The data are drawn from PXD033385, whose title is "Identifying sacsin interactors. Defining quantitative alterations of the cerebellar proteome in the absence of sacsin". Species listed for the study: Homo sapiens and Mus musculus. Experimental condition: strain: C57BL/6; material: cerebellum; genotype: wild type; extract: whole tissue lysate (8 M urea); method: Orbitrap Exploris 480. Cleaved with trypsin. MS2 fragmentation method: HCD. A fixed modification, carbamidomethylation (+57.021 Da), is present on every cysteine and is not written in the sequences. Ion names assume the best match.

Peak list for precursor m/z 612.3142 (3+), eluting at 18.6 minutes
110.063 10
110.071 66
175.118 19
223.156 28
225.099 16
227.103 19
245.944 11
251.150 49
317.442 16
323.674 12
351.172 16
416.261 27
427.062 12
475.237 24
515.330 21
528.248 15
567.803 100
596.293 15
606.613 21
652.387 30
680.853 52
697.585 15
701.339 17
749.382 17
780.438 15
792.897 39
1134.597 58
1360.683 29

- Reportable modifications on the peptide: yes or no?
  No modifications to list.

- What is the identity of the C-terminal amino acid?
  Arginine [R].

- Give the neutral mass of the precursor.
  M = (m/z − 1.00728) × 3 = 1833.921 Da.

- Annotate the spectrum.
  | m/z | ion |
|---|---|
| 175.12 | y1 |
| 416.26 | y3 |
| 515.33 | y4 |
| 652.39 | y5 |
| 780.44 | y6 |
| 1134.60 | y9 |
| 567.80 | y9++ |
| 1360.68 | y11 |
| 680.85 | y11++ |
| 749.38 | y12++ |
| 792.90 | y13++ |
| 251.15 | b2 |
| 475.24 | b4 |
| 701.34 | b6 |
| 351.17 | b6++ |
| 528.25 | b9++ |
| 223.16 | a2 |
| 225.10 | int. SH |
| 227.10 | int. PE |
| 110.07 | immonium H |

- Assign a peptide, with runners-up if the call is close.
  HLSHPEPEQQHVIQR
Match probability: 99%

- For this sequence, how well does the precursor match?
  -1.4 ppm, based on a calculated m/z of 612.3151.

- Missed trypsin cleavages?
  Missed cleavages: none.

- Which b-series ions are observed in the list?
  b2, b4, b6 and b9.

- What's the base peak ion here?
  It is y9++ at m/z 567.803: the last 9 residues (PEQQHVIQR), charge 2+.